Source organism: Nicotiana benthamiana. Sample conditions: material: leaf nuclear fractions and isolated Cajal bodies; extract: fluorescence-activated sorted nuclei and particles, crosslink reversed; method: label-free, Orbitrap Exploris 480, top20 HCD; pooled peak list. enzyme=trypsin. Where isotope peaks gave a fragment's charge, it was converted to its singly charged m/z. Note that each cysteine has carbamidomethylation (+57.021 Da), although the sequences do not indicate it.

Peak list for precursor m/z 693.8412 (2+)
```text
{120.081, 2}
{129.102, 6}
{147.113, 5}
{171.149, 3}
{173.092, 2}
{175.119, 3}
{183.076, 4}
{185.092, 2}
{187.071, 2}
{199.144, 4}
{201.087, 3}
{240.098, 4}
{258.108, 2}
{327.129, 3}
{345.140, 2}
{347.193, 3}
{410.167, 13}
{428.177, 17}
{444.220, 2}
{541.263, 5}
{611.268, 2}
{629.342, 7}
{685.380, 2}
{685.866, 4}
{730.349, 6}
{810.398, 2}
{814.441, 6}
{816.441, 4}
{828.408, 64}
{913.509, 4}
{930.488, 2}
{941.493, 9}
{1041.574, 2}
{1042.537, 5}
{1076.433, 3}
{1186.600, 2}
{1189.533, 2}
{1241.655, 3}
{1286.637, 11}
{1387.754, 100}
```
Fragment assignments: 147.11: y1+ | 347.19: y3+ | 828.41: y8+ | 941.49: y9+ | 1042.54: y10+ | 1186.60: y12+ | 201.09: b2+ | 258.11: b3+ | 345.14: b4+ | 129.10: y1-H2O+ | 810.40: y8-H2O+ | 183.08: b2-H2O+ | 240.10: b3-H2O+ | 327.13: b4-H2O+ | 428.18: b5-H2O+ | 541.26: b6-H2O+ | 173.09: a2+ | 185.09: int PS | 611.27: int PSPAEE
Candidates:
#1 [Acetyl]-ASGSTIPSPAEEAK (prob. 85%)
Modified residues: acetylation on the N-terminus
Molecular formula: C58H95N15O24
Theoretical neutral mass: 1385.6674 Da
Error: +0.3 ppm
Share of listed intensity explained: 43%
Cleavages seen: 7 of 13
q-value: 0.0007
Measured neutral mass: 1385.668 Da
Order taken from the database: A1-S2, P7-E11, E12-A13